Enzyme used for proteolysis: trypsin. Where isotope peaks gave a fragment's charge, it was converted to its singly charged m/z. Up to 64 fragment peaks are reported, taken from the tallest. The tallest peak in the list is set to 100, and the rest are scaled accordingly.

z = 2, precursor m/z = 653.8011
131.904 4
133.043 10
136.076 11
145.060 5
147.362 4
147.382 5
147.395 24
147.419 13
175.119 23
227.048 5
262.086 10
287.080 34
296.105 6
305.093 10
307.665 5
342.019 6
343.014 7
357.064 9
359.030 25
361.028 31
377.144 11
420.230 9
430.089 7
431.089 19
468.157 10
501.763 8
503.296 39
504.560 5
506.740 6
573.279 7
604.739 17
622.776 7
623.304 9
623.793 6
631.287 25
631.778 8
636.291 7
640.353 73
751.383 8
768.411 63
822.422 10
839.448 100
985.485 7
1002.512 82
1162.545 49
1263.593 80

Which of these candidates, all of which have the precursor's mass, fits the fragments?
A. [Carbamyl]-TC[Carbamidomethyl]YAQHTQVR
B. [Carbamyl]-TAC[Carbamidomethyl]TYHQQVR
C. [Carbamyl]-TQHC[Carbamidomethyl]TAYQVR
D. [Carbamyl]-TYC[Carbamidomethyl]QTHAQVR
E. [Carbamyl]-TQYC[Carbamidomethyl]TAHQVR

A ([Carbamyl]-TC[Carbamidomethyl]YAQHTQVR). b and y ions with a match: 12 for A, 3 for B, 3 for C, 6 for D and 3 for E.

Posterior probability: 85%
Annotated peaks:
175.119	y_1
503.296	y_4
640.353	y_5
768.411	y_6
839.448	y_7
420.230	y_7^2
1002.512	y_8
501.763	y_8^2
1162.545	y_9
145.060	b_1
305.093	b_2
468.157	b_3
751.383	y_6-17
822.422	y_7-17
985.485	y_8-17
287.080	b_2-18
133.043	Imm-C(cam)
136.076	Imm-Y